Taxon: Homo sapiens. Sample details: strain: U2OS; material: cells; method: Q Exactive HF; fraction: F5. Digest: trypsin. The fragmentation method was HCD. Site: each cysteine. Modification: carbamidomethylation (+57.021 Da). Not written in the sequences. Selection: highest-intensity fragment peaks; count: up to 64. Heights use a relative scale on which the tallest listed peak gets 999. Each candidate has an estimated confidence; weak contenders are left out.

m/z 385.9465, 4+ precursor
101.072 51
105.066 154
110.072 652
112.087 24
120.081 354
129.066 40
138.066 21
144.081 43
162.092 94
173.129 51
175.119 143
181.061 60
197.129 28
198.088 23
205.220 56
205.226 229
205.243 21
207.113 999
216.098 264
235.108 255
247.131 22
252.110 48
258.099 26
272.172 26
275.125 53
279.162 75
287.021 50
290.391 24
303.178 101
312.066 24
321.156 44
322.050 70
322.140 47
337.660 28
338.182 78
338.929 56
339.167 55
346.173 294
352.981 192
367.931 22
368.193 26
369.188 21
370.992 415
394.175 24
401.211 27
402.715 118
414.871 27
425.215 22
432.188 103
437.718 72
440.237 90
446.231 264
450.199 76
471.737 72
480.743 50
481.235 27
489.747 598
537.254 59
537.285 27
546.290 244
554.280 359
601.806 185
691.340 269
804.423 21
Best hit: SFSQISSLHNHQR 0.99
Modifications: none
Elemental formula: C65H101N23O21
Intensity explained: 73%
Order not fixed by the main ion series: S1-F2
Fragment annotation:
| m/z | ion |
|---|---|
| 175.119 | y1+ |
| 303.178 | y2+ |
| 440.237 | y3+ |
| 554.280 | y4+ |
| 691.340 | y5+ |
| 346.173 | y5++ |
| 804.423 | y6+ |
| 402.715 | y6++ |
| 446.231 | y7++ |
| 489.747 | y8++ |
| 546.290 | y9++ |
| 235.108 | b2+ |
| 322.140 | b3+ |
| 450.199 | b4+ |
| 537.254 | y4-NH3+ |
| 337.660 | y5-NH3++ |
| 437.718 | y7-NH3++ |
| 480.743 | y8-H2O++ |
| 481.235 | y8-NH3++ |
| 537.285 | y9-H2O++ |
| 601.806 | y10-NH3++ |
| 432.188 | b4-H2O+ |
| 207.113 | a2+ |
| 198.088 | int. SQ-H2O |
| 216.098 | int. SQ |
| 252.110 | int. HN |
| 338.182 | int. SLH |
| 425.215 | int. SSLH |
| 101.072 | Q immonium |
| 110.072 | H immonium |
| 112.087 | R-NH3 immonium |
| 120.081 | F immonium |